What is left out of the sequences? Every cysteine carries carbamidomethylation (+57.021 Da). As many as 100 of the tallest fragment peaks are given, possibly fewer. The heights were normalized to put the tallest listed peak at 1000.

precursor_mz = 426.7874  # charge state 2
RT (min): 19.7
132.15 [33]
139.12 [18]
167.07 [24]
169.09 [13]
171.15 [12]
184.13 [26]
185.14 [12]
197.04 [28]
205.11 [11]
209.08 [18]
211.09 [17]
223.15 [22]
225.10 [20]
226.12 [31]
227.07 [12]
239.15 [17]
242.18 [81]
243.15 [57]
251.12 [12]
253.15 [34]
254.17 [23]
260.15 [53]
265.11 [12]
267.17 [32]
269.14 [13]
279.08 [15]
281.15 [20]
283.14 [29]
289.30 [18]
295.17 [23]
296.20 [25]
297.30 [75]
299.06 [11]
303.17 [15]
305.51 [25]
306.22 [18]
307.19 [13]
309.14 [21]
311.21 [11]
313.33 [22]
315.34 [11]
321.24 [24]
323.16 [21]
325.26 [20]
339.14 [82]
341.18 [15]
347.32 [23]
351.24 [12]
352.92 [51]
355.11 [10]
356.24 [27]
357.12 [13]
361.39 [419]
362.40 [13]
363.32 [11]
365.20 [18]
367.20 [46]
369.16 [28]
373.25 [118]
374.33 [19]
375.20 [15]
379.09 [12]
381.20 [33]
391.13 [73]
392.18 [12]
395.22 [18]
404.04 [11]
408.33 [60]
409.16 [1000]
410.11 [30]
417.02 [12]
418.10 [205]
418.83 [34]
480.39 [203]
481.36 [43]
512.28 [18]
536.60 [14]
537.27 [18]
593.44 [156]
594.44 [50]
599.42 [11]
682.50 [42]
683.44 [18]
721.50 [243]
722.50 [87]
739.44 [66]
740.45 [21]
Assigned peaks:
mz,ion
132.15,y1
260.15,y2
373.25,y3
367.20,b3
480.39,b4
593.44,b5
721.50,b6
361.39,b6++
242.18,y2-H2O
356.24,y3-NH3
226.12,a2
339.14,a3
418.10,precursor-H2O++
374.33,y3 isotope
481.36,b4 isotope
594.44,b5 isotope
722.50,b6 isotope
Proposed peptides:
1. RPLILQL (0.95)
Calculated mass: 851.5593 Da
Error: +1.1 ppm
Explained intensity: 42%
Bonds covered: 4 of 6
Observed mass: 851.560 Da
Order not fixed by the main ion series: R1-L3

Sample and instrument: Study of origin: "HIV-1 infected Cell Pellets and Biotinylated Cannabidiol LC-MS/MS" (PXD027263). Organism(s): Homo sapiens. Recorded for this sample: strain: U1 (HIV-1 infected promonocytic cell line); material: cell lysate, PMA-differentiated monocyte-derived macrophages; treatment: biotinylated cannabidiol bait; extract: streptavidin pull-down, low salt wash (TNE50 + 0.1% NP40). The digesting enzyme was trypsin. Precursors were fragmented using CID; instrument: Orbitrap Fusion. Fragment m/z values are accurate only to about 0.5.